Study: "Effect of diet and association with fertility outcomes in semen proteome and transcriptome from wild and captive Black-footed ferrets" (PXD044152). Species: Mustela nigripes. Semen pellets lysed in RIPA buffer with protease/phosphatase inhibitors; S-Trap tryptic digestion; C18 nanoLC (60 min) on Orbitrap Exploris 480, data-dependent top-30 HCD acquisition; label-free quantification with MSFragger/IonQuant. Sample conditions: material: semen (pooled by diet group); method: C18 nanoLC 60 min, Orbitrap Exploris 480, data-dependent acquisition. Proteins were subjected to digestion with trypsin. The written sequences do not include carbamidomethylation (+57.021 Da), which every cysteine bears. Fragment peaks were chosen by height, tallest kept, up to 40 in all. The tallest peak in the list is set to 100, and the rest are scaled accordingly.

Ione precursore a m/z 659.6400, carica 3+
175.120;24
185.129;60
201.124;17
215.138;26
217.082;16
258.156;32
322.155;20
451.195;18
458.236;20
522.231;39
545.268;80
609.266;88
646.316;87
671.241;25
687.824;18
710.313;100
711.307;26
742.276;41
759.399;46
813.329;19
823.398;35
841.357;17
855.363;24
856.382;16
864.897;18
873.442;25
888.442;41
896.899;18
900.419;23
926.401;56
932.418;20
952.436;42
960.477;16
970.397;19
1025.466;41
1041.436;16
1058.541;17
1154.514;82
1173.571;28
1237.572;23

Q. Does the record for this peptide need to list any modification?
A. Yes, the peptide bears oxidation on M17.

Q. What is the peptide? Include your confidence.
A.
1. IASEMAHDAVELTSAEM[+15.9949]R (prob. 99%)

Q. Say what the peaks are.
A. y1 = 175.120; b2 = 185.129; int(LT) = 215.138; int(SE) = 217.082; y2-CH4SO = 258.156; y2 = 322.155; y3 = 451.195; y4-CH4SO = 458.236; y4 = 522.231; y5-CH4SO = 545.268; y5 = 609.266; y6-CH4SO = 646.316; y12++ = 687.824; y6 = 710.313; y7-CH4SO = 759.399; y7 = 823.398; b8 = 855.363; y16-CH4SO++ = 864.897; y8-CH4SO = 888.442; y16++ = 896.899; y17-CH4SO++ = 900.419; b9 = 926.401; y17++ = 932.418; y8 = 952.436; b10 = 1025.466; y10-CH4SO = 1058.541; b11 = 1154.514; y11-CH4SO = 1173.571; y11 = 1237.572

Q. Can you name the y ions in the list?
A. y1, y2, y3, y4, y5, y6, y7, y8, y11, y12, y16 and y17.

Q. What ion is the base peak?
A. m/z 710.313 = y6; the last 6 residues (TSAEMR), charge 1+.

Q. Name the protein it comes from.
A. A-kinase anchor protein 4 (AKAP4, A0A8U0MUB6, Mustela putorius), residues 261 to 278.

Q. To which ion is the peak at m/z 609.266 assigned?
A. m/z 609.266 is identified as y5, representing the last 5 residues (SAEMR), charge 1+.